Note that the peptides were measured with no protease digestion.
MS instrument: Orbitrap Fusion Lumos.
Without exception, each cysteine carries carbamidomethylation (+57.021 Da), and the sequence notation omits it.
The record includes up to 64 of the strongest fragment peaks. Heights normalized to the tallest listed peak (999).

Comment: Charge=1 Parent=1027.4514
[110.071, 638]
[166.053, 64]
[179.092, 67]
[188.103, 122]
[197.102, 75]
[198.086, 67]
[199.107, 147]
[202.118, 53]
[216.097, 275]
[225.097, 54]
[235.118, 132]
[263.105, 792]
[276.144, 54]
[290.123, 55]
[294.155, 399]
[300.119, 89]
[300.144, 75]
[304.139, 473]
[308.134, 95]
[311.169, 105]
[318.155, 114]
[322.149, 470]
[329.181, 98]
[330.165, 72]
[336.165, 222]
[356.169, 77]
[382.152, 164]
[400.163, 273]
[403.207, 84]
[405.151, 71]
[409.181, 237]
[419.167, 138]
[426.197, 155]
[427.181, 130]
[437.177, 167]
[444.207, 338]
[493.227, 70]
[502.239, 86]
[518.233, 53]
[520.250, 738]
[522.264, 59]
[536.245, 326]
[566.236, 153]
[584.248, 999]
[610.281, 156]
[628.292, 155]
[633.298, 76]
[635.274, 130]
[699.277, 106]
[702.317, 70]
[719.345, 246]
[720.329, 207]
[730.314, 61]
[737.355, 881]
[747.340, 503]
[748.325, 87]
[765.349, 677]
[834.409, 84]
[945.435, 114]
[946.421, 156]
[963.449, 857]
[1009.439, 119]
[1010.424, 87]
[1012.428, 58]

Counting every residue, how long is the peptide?
9 residues long.

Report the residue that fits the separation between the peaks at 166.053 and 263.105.
The gap amounts to 97.052; the matching residue is proline (P) at residue mass 97.053.

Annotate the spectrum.
110.07 -> immonium H, 166.05 -> y1, 188.10 -> a2, 197.10 -> int(SH-CO), 199.11 -> y2-CH4SO, 216.10 -> b2, 225.10 -> int(SH), 235.12 -> int(HP), 263.11 -> y2, 300.12 -> int(DPS), 304.14 -> int(PSH-H2O), 322.15 -> int(PSH), 329.18 -> b3, 330.17 -> int(TID), 336.17 -> y3-CH4SO, 382.15 -> y3-H2O, 400.16 -> y3, 426.20 -> b4-H2O, 427.18 -> b4-NH3, 437.18 -> int(DPSH), 444.21 -> b4, 520.25 -> y5-CH4SO, 566.24 -> y5-H2O, 584.25 -> y5, 610.28 -> b6-H2O, 628.29 -> b6, 635.27 -> y6-CH4SO, 699.28 -> y6, 737.36 -> a7, 747.34 -> b7-H2O, 748.33 -> b7-NH3, 765.35 -> b7, 963.45 -> precursor-CH4SO, 1009.44 -> precursor-H2O, 1010.42 -> precursor-NH3

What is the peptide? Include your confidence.
NTIDPSHPM[Oxidation]
Reliability: 0.99

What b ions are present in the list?
b2, b3, b4, b6 and b7.

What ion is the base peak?
m/z 584.248 = y5; the last 5 residues (PSHPM), charge 1+.